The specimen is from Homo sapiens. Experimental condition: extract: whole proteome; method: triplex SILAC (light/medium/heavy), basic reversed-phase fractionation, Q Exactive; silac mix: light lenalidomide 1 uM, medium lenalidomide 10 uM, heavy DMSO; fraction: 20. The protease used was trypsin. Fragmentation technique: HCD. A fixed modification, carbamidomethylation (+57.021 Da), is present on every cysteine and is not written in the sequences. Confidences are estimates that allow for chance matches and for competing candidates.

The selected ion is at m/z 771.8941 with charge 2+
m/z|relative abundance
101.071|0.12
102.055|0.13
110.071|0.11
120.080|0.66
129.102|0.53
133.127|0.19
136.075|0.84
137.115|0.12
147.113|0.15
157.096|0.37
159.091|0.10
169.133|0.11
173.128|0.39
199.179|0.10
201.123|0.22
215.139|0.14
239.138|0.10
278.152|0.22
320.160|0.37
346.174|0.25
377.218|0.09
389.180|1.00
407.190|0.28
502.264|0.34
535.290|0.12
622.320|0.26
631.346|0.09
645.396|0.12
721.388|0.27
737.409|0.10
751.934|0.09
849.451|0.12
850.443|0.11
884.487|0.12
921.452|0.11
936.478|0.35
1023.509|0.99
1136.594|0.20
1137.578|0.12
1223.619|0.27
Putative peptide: (carb)-LYSISSQVSSAVMK, probability 99%
Modified residues: carbamylation on the N-terminus
Formula: C66H111N17O23S
Precursor mass error: -1.5 ppm
Intensity explained: 72%
Cleavages seen: 12 of 13
Taxon: Homo sapiens
Labelled peaks: [(389.180, "b3-H2O"), (1023.509, "y10"), (136.075, "immonium Y"), (129.102, "a1"), (173.128, "int SI-CO"), (320.160, "b2"), (157.096, "b1"), (936.478, "y9"), (502.264, "b4-H2O"), (407.190, "b3"), (1223.619, "y12"), (721.388, "y7"), (622.320, "y6"), (201.123, "int SI"), (278.152, "y2"), (1136.594, "y11"), (147.113, "y1"), (535.290, "y5"), (849.451, "y8"), (101.071, "immonium Q"), (377.218, "y3")]